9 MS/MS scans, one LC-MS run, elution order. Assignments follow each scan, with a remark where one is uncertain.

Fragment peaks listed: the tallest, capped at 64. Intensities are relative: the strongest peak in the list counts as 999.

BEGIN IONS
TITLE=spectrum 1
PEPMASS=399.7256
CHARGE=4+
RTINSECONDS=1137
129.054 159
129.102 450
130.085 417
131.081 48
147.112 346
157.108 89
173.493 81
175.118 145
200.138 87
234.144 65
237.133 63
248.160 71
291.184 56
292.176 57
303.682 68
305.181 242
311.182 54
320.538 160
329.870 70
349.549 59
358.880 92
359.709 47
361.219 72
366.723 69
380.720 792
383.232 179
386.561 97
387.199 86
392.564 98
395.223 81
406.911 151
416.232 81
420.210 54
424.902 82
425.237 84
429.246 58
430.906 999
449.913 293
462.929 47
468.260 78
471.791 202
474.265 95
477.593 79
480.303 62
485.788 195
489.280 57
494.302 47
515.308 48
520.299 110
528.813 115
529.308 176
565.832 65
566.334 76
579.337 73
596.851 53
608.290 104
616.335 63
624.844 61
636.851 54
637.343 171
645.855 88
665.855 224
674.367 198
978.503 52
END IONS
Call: RRPGRPGPLSTDGTK as its M+1 isotope (very high)
Matched intensity: 66%
Stretches of unproven order: P3-G4, R5-P8
Fragment matches: y(1)-H2O at 129.102, y(1)-NH3 at 130.085, y(1) at 147.112, b(2)++ at 157.108, b(4)++ at 234.144, y(2) at 248.160, b(8)+++ at 292.176, b(5)-NH3++ at 303.682, y(3) at 305.181, int. RPG at 311.182, b(9)+++ at 329.870, b(10)+++ at 358.880, b(7)-NH3++ at 380.720, b(11)+++ at 392.564, y(4) at 420.210, b(8)-NH3++ at 429.246, b(12)+++ at 430.906, b(13)+++ at 449.913, b(9)-NH3++ at 485.788, b(9)++ at 494.302, b(10)-H2O++ at 528.813, b(10)-NH3++ at 529.308, b(11)-H2O++ at 579.337, y(6) at 608.290, b(12)-H2O++ at 636.851, b(12)-NH3++ at 637.343, b(12)++ at 645.855, b(13)-NH3++ at 665.855, b(13)++ at 674.367

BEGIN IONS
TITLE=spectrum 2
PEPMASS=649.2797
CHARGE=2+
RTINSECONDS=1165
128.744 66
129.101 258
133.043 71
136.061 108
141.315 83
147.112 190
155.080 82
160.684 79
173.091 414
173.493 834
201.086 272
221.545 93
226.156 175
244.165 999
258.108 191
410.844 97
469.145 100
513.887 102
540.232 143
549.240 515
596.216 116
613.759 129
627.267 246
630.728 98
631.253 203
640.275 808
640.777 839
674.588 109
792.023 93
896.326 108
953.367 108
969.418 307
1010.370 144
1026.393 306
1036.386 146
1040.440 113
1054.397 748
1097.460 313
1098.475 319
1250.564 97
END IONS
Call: AEGAGTEEEGTPK, carrying a sodium ion in place of a proton (+21.982 Da) at an undetermined site (high)
Fragment matches: y(1)-H2O at 129.101, y(1) at 147.112, a(2) at 173.091, b(2) at 201.086, y(2)-H2O at 226.156, y(2) at 244.165, b(3) at 258.108, y(11)-H2O++ at 540.232, y(11)++ at 549.240, y(12)++ at 613.759, precursor-H2O++ at 640.275, precursor-NH3++ at 640.777, b(9) at 896.326, y(9) at 969.418, a(11) at 1026.393, b(11)-H2O at 1036.386, y(10) at 1040.440, b(11) at 1054.397, y(11) at 1097.460

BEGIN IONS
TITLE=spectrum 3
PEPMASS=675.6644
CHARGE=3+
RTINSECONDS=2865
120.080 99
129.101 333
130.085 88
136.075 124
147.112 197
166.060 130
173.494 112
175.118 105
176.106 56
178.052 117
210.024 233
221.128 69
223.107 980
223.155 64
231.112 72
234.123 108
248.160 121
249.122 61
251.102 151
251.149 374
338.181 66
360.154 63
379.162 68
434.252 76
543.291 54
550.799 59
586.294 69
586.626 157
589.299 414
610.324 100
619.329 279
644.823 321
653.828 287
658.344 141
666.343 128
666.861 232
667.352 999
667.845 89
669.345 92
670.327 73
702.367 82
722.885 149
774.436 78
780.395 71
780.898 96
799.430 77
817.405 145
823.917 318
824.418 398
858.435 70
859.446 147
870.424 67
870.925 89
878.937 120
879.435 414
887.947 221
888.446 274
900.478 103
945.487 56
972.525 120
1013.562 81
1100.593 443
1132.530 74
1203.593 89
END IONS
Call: SYQSDLKEEKDINN(+0.98)NVK (very low) or SYQSDLKEEKDIN(+0.98)NNVK (very low) or SYQSDLKEEKDINNN(+0.98)VK (very low)
These differ only in where the modification sits.
Fragment matches (top candidate): y(1)-H2O at 129.101, y(1)-NH3 at 130.085, imm Y at 136.075, y(1) at 147.112, a(2) at 223.107, b(2) at 251.102, b(3) at 379.162, y(5) at 589.299, y(11)++ at 666.343, y(6) at 702.367, y(12)++ at 722.885, y(13)++ at 780.395, y(13)++ isotope at 780.898, y(7) at 817.405, y(14)++ at 823.917, y(14)++ isotope at 824.418, y(15)-H2O++ at 878.937, y(15)-NH3++ at 879.435, y(15)++ at 887.947, y(15)++ isotope at 888.446, y(8) at 945.487, y(10) at 1203.593

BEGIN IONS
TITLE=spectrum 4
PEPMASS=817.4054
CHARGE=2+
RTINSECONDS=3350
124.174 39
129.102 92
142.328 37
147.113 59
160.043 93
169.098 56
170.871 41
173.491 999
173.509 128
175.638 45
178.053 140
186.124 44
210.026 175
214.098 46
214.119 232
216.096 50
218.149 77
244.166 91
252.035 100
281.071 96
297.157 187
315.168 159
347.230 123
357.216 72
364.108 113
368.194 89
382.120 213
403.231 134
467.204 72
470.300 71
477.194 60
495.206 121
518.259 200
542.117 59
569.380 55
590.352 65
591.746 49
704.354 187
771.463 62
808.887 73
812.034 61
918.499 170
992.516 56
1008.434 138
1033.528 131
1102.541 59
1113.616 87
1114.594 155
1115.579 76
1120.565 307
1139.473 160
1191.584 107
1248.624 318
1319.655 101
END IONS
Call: VNTAGASDTLSVN(+0.98)GQAK (very high)
Precursor error: +0.5 ppm
Matched intensity: 41%
Stretches of unproven order: V1-N2, T9-L10, S11-V12, G14-Q15
Fragment matches: y(1)-H2O at 129.102, y(1) at 147.113, a(2) at 186.124, b(2) at 214.119, y(2) at 218.149, b(3)-H2O at 297.157, b(3) at 315.168, b(4)-H2O at 368.194, y(4) at 403.231, y(5) at 518.259, y(7) at 704.354, precursor-NH3++ at 808.887, y(9) at 918.499, y(10) at 1033.528, y(11)-H2O at 1102.541, y(11) at 1120.565, y(12) at 1191.584, y(13) at 1248.624, y(14) at 1319.655

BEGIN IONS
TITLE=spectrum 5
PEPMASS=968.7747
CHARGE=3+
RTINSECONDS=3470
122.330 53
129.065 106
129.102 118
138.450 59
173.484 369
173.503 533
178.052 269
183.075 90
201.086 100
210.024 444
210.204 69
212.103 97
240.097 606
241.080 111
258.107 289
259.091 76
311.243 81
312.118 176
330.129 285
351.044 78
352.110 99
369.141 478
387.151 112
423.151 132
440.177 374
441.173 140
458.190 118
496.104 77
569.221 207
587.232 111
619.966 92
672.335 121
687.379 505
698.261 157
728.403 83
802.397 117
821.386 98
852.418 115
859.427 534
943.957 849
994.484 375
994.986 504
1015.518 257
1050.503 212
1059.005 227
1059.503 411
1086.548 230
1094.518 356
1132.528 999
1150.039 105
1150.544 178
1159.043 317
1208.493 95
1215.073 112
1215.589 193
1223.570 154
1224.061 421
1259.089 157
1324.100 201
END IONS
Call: EQEAEEAETPSTEEKEAGVGN(+0.98)GTSAPVR as its M+1 isotope (high)
Matched intensity: 65%
Stretches of unproven order: E1-Q2, P10-K15, G18-V19, G22-R28
Fragment matches: int. AG at 129.065, int. EA-H2O at 183.075, int. EA at 201.086, b(2)-H2O at 240.097, b(2)-NH3 at 241.080, b(2) at 258.107, int. EE at 259.091, int. EAE-H2O at 312.118, int. EAE at 330.129, b(3)-H2O at 369.141, b(3) at 387.151, b(4)-H2O at 440.177, b(4) at 458.190, b(5)-H2O at 569.221, b(5) at 587.232, y(7) at 687.379, b(6)-H2O at 698.261, y(8) at 802.397, y(9) at 859.427, y(19)++ at 943.957, y(20)++ at 994.484, y(20)++ isotope at 994.986, y(11) at 1015.518, y(21)-NH3++ at 1050.503, y(21)++ at 1059.005, y(21)++ isotope at 1059.503, y(12) at 1086.548, y(22)++ at 1094.518, y(23)-H2O++ at 1150.039, y(23)-NH3++ at 1150.544, y(23)++ at 1159.043, y(13) at 1215.589, y(24)++ at 1223.570, y(25)++ at 1259.089

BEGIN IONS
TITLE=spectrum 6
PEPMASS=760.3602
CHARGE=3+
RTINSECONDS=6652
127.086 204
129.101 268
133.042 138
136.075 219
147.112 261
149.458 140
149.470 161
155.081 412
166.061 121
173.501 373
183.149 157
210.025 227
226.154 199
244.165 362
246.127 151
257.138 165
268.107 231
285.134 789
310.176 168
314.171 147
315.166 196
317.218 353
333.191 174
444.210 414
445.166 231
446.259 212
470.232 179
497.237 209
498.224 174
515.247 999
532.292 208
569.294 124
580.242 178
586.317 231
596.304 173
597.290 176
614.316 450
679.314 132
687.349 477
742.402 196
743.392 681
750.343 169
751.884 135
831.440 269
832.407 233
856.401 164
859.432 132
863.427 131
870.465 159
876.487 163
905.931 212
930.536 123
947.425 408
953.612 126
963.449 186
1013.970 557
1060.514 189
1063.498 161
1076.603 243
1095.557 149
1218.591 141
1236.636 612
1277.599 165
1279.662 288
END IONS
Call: KPISEVTDSTC(+57.02)LDYMEVYK as its M+1 isotope (high)
Matched intensity: 13%
Stretches of unproven order: K1-P2, I3-D8, S9-C11, Y14-V17
Fragment matches: imm C(cam) at 133.042, imm Y at 136.075, y(1) at 147.112, b(2) at 226.154, y(2) at 310.176, y(6) at 832.407, b(8) at 870.465, y(7) at 947.425, y(8) at 1060.514, b(11) at 1218.591

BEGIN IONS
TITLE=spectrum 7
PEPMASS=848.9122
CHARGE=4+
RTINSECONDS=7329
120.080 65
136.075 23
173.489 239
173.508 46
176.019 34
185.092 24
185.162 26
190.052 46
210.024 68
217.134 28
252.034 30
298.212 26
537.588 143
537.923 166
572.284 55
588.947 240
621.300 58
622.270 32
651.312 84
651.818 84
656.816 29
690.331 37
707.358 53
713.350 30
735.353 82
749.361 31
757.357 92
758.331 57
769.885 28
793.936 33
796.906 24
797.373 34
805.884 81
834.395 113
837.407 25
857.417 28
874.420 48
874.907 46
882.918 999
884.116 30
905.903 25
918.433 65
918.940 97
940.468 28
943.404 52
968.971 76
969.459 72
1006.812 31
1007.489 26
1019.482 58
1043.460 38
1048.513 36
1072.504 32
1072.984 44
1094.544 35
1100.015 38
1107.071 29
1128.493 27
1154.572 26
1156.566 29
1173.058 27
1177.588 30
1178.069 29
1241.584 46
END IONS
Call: IGFGPFSEKYDITTAPGPPDQC(+57.02)RPPQVTC(+57.02)R as its M+1 isotope (high)
Matched intensity: 60%
Stretches of unproven order: I1-D11, P19-D20, Q21-R23, P24-R30
Fragment matches: imm F at 120.080, imm Y at 136.075, y(13)+++ at 537.588, y(13)+++ isotope at 537.923, y(15)+++ at 588.947, b(11)++ at 621.300, y(10)++ at 651.312, y(10)++ isotope at 651.818, y(12)++ at 757.357, b(14)-H2O++ at 769.885, y(13)-NH3++ at 797.373, y(13)++ at 805.884, y(14)++ at 834.395, y(7) at 857.417, y(15)-NH3++ at 874.420, y(15)++ at 882.918, y(16)++ at 918.433, y(16)++ isotope at 918.940, y(17)++ at 968.971, y(18)++ at 1019.482, b(11) at 1241.584

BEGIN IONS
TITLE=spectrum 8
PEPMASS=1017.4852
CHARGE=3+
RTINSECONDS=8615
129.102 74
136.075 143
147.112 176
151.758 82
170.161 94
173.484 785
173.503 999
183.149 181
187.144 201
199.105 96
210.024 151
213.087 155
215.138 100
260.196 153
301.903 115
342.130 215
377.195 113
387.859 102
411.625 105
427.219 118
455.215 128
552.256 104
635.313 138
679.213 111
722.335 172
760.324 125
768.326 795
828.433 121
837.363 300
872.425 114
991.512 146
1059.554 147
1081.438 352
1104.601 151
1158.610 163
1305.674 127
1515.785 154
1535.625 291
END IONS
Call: TLQKLDEYLNSPLPDEIDEN(+0.98)SMEDIK (high)
Precursor error: +0.4 ppm
Matched intensity: 52%
Stretches of unproven order: T1-L2, Q3-E7, N10-S11, P12-L13, P14-I17, D18-E19, M22-D24
Fragment matches: y(1)-H2O at 129.102, imm Y at 136.075, y(1) at 147.112, a(2) at 187.144, int. PD at 213.087, b(2) at 215.138, y(2) at 260.196, int. PDE at 342.130, int. LPDE at 455.215, y(5) at 635.313, y(6) at 722.335, y(13)++ at 768.326, b(7) at 828.433, y(7) at 837.363, b(8) at 991.512, y(9) at 1081.438, b(9) at 1104.601, b(11) at 1305.674, b(13) at 1515.785, y(13) at 1535.625

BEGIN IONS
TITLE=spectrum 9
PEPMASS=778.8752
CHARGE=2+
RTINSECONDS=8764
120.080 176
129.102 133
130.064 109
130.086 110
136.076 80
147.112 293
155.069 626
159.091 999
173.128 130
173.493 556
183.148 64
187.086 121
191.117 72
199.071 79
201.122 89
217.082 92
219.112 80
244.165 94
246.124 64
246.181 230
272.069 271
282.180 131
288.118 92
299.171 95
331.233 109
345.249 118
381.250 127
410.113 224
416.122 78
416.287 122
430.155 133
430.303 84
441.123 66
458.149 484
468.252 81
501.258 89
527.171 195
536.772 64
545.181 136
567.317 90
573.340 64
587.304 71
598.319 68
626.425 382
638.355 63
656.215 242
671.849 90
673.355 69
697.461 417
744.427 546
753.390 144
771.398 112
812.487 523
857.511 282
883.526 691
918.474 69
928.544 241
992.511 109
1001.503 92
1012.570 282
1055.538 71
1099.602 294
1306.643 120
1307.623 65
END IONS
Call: C(+57.02)Q(-17.03)WSEADAPLAVVK (moderate)
Fragment matches: y(1)-H2O at 129.102, y(1)-NH3 at 130.086, y(1) at 147.112, imm W at 159.091, int. SE-H2O at 199.071, int. SE at 217.082, y(2) at 246.181, b(2) at 272.069, int. APL at 282.180, int. SEA at 288.118, y(3) at 345.249, int. PLAV at 381.250, y(4) at 416.287, a(3) at 430.155, b(3)-NH3 at 441.123, b(3) at 458.149, b(4)-H2O at 527.171, b(4) at 545.181, y(6) at 626.425, b(5)-H2O at 656.215, y(7) at 697.461, y(8) at 812.487, y(9) at 883.526, y(10) at 1012.570, y(11) at 1099.602

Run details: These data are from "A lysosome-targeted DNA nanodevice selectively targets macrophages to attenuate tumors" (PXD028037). The sample was obtained from Mus musculus. Peptides were generated by digestion with trypsin. The instrument in this experiment was Orbitrap Fusion Lumos; ions were fragmented by HCD.